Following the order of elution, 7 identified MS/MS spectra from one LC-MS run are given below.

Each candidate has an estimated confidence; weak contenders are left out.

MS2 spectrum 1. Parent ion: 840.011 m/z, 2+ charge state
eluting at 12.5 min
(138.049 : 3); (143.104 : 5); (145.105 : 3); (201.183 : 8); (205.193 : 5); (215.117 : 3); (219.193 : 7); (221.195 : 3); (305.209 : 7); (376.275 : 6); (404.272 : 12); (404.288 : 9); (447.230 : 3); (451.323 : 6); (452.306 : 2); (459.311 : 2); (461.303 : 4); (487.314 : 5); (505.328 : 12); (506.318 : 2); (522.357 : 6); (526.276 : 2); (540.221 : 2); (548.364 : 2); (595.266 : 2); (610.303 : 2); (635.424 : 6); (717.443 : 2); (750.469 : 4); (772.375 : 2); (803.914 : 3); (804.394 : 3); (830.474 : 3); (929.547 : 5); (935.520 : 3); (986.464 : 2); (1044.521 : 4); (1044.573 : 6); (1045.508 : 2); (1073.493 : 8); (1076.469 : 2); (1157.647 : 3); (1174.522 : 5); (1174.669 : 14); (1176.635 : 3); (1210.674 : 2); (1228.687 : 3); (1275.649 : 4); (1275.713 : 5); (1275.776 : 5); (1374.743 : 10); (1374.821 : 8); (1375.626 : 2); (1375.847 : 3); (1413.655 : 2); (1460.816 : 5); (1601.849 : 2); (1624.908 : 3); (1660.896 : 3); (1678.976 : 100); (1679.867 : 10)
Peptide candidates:
  [+304.2054]-VTPNNVDIAK[+304.2054] | confident
Modified residues: an iTRAQ 8-plex tag on the N-terminus and an iTRAQ 8-plex tag on K10 | Cleavages seen: 7 of 9 | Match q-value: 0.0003
Peak identities:
404.29 → b1
451.32 → y1
487.31 → b2-H2O
505.33 → b2
522.36 → y2
750.47 → y4
830.47 → b5
929.55 → b6
1044.57 → b7
1157.65 → b8
1174.67 → y8
1210.67 → b9-H2O
1228.69 → b9
1275.71 → y9

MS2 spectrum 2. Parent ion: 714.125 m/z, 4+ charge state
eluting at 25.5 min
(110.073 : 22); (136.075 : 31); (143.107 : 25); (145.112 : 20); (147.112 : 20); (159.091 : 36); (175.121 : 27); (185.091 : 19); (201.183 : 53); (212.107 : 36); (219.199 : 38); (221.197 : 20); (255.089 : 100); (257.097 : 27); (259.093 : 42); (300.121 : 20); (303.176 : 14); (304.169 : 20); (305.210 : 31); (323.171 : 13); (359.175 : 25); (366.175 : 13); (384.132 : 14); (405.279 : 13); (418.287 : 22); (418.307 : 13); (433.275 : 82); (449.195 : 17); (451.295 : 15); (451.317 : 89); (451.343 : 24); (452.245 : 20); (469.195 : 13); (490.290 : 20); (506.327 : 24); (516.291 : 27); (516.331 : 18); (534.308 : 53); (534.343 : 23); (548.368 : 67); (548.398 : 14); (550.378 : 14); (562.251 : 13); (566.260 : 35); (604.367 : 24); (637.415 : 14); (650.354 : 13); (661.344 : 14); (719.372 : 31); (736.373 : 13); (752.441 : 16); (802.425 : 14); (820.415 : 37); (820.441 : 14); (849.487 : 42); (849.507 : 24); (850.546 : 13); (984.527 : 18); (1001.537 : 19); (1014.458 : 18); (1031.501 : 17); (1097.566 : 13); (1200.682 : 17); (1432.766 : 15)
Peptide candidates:
  [+304.2054]-QTPPQQDLGYDPNFVPDSVK[+304.2054] | probable
Modified residues: an iTRAQ 8-plex tag on the N-terminus and an iTRAQ 8-plex tag on K20 | Cleavages seen: 9 of 19 | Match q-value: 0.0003 | Source protein: Eukaryotic translation initiation factor 3 subunit L (Ahy_A10g048141, A0A444X6U8)
Peak identities:
136.08 → imm(Y)
305.21 → intact tag
323.17 → int(PPQ)
405.28 → a1
433.28 → b1
451.32 → y1
506.33 → a2
534.31 → b2
550.38 → y2
637.42 → y3
752.44 → y4
849.51 → y5
984.53 → b6
1432.77 → b10

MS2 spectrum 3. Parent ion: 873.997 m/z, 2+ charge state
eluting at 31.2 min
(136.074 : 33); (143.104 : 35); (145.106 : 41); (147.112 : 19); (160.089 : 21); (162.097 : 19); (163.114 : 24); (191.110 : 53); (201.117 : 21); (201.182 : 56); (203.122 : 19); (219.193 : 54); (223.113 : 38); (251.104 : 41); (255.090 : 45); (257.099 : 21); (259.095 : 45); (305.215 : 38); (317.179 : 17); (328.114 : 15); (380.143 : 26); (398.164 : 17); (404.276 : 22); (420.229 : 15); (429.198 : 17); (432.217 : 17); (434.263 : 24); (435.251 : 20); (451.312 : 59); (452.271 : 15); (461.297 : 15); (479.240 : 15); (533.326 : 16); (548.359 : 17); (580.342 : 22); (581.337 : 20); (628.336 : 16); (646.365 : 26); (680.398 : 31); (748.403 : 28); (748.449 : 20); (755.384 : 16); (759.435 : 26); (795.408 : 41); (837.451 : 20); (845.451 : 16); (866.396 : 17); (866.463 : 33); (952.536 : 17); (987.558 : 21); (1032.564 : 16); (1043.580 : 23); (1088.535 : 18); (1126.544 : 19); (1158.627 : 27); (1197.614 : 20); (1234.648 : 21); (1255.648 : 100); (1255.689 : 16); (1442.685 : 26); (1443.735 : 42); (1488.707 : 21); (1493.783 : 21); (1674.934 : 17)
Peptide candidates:
  [+304.2054]-EFVDAMEAVK[+304.2054] | probable
Modified residues: an iTRAQ 8-plex tag on the N-terminus and an iTRAQ 8-plex tag on K10 | Cleavages seen: 6 of 9 | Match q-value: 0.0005
Peak identities:
305.22 → intact tag
434.26 → b1
451.31 → y1
680.40 → b3
795.41 → b4
866.46 → b5
952.54 → y6
1126.54 → b7

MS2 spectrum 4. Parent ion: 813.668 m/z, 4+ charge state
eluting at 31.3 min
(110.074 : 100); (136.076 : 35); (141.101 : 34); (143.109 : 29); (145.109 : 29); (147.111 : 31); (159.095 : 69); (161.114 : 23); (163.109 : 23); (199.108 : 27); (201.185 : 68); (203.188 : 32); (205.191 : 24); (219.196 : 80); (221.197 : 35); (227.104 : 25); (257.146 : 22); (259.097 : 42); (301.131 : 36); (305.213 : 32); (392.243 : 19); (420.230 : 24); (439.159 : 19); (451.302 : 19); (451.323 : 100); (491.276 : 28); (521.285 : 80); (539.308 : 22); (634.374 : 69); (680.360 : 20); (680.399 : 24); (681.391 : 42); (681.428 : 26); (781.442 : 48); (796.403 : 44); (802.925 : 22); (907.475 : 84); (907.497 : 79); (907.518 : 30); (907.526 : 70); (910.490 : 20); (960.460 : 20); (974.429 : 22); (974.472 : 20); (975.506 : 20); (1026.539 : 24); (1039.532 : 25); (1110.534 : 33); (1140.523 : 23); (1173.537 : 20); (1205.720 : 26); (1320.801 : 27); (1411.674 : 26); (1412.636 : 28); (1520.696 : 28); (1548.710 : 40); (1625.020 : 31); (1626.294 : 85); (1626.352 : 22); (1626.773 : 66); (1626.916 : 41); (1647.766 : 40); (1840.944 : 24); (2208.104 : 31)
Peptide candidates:
  [+304.2054]-SELFEEAGEDHVYHIFHPETEK[+304.2054] | confident
Modified residues: an iTRAQ 8-plex tag on the N-terminus and an iTRAQ 8-plex tag on K22 | Cleavages seen: 12 of 21 | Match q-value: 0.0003
Peak identities:
110.07 → imm(H)
136.08 → imm(Y)
305.21 → intact tag
392.24 → b1
439.16 → int(GEDH)
451.32 → y1
521.29 → b2
634.37 → b3
781.44 → b4
802.93 → y10++
907.50 → y5
910.49 → b5
974.47 → b14++
1026.54 → y6-H2O
1039.53 → b6
1411.67 → b10
1548.71 → b11
1647.77 → b12
1840.94 → y12

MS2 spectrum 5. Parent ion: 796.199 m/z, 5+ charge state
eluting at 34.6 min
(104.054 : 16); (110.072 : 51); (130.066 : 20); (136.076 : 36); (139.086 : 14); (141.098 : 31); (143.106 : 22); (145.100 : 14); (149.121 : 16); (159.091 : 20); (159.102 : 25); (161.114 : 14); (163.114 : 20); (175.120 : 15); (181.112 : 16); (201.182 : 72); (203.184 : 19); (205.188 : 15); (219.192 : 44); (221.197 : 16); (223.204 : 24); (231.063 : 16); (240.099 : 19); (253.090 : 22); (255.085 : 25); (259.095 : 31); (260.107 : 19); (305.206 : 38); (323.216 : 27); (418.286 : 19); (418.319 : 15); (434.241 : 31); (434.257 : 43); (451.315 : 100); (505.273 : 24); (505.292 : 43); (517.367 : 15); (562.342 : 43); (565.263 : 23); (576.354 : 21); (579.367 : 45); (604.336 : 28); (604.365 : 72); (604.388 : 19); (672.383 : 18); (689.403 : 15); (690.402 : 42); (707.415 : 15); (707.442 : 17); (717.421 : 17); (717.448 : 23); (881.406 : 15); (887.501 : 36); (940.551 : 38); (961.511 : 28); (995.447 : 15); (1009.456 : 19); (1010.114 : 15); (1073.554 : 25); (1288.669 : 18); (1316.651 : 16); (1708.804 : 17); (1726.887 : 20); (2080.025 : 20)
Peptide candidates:
  [+304.2054]-EAVLEDGQAAHATEVHDWGNFVDDDIMQQK[+304.2054] | probable
Modified residues: an iTRAQ 8-plex tag on the N-terminus and an iTRAQ 8-plex tag on K30 | Cleavages seen: 11 of 29 | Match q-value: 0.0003
Peak identities:
104.05 → imm(M)
110.07 → imm(H)
159.09 → imm(W)
434.26 → b1
451.32 → y1
505.29 → b2
562.34 → y2-NH3
579.37 → y2
604.37 → b3
690.40 → y3-NH3
707.44 → y3
717.45 → b4
961.51 → b6
1009.46 → b25+++
1288.67 → b10
1726.89 → b14

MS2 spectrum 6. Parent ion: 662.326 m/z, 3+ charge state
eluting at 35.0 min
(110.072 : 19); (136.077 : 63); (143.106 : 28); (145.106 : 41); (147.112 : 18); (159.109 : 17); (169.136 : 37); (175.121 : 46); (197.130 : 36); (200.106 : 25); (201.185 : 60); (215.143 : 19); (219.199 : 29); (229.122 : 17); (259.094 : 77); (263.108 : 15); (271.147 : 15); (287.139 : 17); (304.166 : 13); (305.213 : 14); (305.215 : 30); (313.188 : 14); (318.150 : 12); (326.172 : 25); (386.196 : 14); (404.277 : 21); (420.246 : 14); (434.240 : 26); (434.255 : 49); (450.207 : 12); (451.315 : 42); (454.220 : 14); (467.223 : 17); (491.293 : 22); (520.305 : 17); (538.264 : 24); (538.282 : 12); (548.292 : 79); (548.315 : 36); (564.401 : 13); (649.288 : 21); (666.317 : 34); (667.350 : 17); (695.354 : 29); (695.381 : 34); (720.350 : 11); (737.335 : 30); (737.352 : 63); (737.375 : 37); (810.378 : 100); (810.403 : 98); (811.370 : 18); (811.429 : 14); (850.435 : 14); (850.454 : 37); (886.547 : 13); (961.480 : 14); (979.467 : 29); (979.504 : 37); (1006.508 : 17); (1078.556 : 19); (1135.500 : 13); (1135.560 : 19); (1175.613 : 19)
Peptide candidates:
  [+304.2054]-ENFDPVEIAQAYER | confident
Modified residues: an iTRAQ 8-plex tag on the N-terminus | Cleavages seen: 13 of 13 | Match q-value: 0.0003
Peak identities:
136.08 → imm(Y)
175.12 → y1
287.14 → y2-NH3
304.17 → y2
305.21 → intact tag
313.19 → int(IAQ)
326.17 → int(PVE)
434.26 → b1
450.21 → y3-NH3
467.22 → y3
520.31 → a2
538.26 → y4
548.29 → b2
649.29 → y5-NH3
666.32 → y5
695.35 → b3
737.35 → y6
810.40 → b4
850.44 → y7
961.48 → y8-H2O
979.47 → y8
1006.51 → b6
1078.56 → y9
1135.56 → b7
1175.61 → y10

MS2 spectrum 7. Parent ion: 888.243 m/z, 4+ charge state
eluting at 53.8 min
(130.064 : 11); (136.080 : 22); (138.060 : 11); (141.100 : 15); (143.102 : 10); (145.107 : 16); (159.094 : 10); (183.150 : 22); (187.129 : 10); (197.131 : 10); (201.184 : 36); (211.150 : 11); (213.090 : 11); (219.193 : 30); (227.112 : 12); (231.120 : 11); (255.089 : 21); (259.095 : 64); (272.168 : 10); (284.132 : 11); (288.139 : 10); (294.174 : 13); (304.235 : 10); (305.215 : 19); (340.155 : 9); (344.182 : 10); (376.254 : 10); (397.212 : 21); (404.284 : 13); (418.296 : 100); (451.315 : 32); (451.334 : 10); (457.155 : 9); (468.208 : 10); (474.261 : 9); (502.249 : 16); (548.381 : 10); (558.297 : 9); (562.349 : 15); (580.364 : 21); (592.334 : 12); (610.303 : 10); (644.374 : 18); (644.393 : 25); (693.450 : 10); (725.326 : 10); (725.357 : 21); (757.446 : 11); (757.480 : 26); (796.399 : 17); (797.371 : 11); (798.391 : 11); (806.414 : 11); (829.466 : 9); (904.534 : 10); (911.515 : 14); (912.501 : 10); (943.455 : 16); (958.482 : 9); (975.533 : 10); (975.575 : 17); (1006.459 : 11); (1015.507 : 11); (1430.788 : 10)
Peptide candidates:
  [+304.2054]-IPEIFAVEPIADEETGLELNEENIEK[+304.2054] | probable
Modified residues: an iTRAQ 8-plex tag on the N-terminus and an iTRAQ 8-plex tag on K26 | Cleavages seen: 8 of 25 | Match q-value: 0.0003
Peak identities:
305.22 → intact tag
418.30 → b1
451.32 → y1
562.35 → y2-H2O
580.36 → y2
644.39 → b3
693.45 → y3
757.48 → b4
904.53 → b5
975.58 → b6

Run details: Biological source: Arachis hypogaea. Experimental condition: run type: fraction series; material: shell; extract: high-pH reversed-phase peptide fraction; itraq channels: mixed treatment conditions. Enzymatic digestion was performed using trypsin. Measurements were performed with TripleTOF 5600 as the instrument.